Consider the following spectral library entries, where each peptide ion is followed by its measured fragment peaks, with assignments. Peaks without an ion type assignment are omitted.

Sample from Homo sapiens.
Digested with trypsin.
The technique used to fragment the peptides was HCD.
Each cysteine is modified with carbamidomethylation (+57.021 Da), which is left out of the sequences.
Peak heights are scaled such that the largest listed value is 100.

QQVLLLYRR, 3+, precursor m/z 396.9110
466.805(100) y7++, 417.271(97) y6++, 390.908(82) prec-H2O+++, 360.729(57) y5++
240.097(44) b2-NH3, 304.187(30) y4++, 175.119(26) y1, 339.165(23) b3-NH3
522.322(15) y8-NH3++, 451.266(15) b4-H2O, 590.341(15) y4-NH3, 477.257(14) y3-NH3
239.113(14) b2-H2O, 564.350(13) b5-H2O, 494.283(9) y3, 199.180(8) internal-LL-CO
338.182(8) b3-H2O, 185.165(8) internal-VL-CO, 703.425(8) y5-NH3, 530.834(7) y8++
607.367(6) y4, 213.160(5) internal-VL, 247.645(5) y3++, 227.175(5) internal-LL
507.809(4) b8++, 677.434(4) b6-H2O, 326.243(3) internal-VLL, 112.087(3) imm(R-NH3)
498.801(3) b8-H2O++, 720.452(3) y5, 136.076(3) imm(Y), 257.124(2) b2
331.221(2) y2, 314.193(2) y2-NH3, 816.512(2) y6-NH3, 546.341(2) internal-LLYR
295.674(2) y4-NH3++, 320.172(2) internal-YR
ID confidence: confident